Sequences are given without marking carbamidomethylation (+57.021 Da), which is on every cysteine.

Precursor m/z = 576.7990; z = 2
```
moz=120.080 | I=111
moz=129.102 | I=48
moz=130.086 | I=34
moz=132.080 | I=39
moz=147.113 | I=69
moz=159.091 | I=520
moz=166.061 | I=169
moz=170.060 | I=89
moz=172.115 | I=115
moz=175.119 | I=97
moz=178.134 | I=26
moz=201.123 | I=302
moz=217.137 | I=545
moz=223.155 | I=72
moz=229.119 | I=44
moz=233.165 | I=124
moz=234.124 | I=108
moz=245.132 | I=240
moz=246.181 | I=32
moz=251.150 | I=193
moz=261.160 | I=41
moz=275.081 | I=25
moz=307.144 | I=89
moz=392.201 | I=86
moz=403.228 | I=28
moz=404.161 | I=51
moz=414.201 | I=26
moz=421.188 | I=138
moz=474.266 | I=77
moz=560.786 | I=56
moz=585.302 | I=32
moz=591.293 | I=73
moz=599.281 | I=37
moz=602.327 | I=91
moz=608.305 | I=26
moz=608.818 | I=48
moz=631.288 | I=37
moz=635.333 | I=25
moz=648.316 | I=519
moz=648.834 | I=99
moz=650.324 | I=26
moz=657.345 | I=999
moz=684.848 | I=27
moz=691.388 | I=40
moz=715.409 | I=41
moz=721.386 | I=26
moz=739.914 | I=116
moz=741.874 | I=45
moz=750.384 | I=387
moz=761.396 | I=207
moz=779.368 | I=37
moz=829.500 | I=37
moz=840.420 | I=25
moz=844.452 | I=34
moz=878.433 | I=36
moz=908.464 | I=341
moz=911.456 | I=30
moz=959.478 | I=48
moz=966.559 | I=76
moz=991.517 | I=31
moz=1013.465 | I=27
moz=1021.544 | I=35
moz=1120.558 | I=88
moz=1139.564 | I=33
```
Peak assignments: y1 at 147.113, y2 at 307.144, y3 at 421.188, y5 at 591.293, y6 at 648.316, y7 at 761.396, y8 at 908.464, y9 at 1021.544, b2 at 245.132, b3 at 392.201, y1-H2O at 129.102, y1-NH3 at 130.086, y3-NH3 at 404.161, y6-NH3 at 631.288, a2 at 217.137, imm. F at 120.080
Candidates, best first:
1. MIFLGGINCK [uncertain, 50%]
2. MIFIGGINCK [uncertain, 50%]
The sequence fits with Ile and with Leu.
Observed mass: 1151.583 Da

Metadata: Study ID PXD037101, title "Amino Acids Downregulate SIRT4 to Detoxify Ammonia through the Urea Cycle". The origin of the sample is Mus musculus. Sample details: material: liver; extract: carbamyl-lysine peptide immunoenrichment. enzyme=trypsin. MS2 spectra: HCD, acquired on Orbitrap Fusion Lumos.